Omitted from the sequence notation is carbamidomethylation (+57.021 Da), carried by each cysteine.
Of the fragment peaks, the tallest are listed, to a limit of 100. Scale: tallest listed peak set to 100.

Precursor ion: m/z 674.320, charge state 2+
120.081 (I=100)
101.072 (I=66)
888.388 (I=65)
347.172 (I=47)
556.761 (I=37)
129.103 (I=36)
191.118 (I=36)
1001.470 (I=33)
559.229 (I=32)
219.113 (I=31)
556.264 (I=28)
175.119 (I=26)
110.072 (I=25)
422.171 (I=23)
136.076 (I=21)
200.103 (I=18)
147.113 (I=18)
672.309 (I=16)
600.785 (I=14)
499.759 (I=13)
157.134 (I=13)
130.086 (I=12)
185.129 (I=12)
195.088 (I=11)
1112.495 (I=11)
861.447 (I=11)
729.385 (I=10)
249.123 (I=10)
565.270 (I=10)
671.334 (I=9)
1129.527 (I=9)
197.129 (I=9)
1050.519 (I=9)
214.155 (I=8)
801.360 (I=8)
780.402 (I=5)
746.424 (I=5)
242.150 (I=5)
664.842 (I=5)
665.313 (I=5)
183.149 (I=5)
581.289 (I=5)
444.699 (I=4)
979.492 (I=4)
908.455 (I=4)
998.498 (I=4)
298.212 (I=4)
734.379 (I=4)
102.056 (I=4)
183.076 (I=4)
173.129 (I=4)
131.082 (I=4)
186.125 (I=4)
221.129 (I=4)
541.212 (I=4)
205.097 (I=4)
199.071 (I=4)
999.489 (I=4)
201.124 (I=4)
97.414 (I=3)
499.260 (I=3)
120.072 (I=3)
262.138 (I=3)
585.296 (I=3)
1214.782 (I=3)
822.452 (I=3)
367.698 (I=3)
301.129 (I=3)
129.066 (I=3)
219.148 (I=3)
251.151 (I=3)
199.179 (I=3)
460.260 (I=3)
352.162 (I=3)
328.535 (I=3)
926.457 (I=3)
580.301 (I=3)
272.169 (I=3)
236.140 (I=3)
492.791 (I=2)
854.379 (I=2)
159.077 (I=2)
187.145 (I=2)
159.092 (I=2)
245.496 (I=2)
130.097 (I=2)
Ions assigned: 147.113 = y(1) +K, 262.138 = y(2) +D, 422.171 = y(3) +C, 559.229 = y(4) +H, 672.309 = y(5) +L, 801.360 = y(6) +E, 888.388 = y(7) +S, 444.699 = y(7)++, 1001.470 = y(8) +L, 1129.527 = y(9) +Q, 565.270 = y(9)++, 600.785 = y(10)++ +A, 219.113 = b(2) +FA, 347.172 = b(3) +Q, 460.260 = b(4) +L, 129.103 = y(1)-H2O, 130.086 = y(1)-NH3, 541.212 = y(4)-H2O, 1112.495 = y(9)-NH3, 556.264 = y(9)-H2O++, 556.761 = y(9)-NH3++, 908.455 = b(8)-H2O, 191.118 = a(2), 665.313 = prec-H2O++, 173.129 = internal LS-CO, 200.103 = internal AQ, 201.124 = internal LS, 214.155 = internal QL-CO, 242.150 = internal QL, 251.151 = internal LH, 101.072 = immonium Q, 102.056 = immonium E, 110.072 = immonium H, 120.081 = immonium F
Hits:
1. FAQLSELHCDK | 99%
PTMs: only the fixed ones | Bond coverage: 10 of 10 | Precursor neutral mass: 1346.625 Da | Order taken from the database: none

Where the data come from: The biological material was derived from Homo sapiens. Sample conditions: material: cord blood-derived erythroid cells; fraction: SCX fraction 4; method: Q Exactive, label-free. The peptide ions were fragmented by HCD.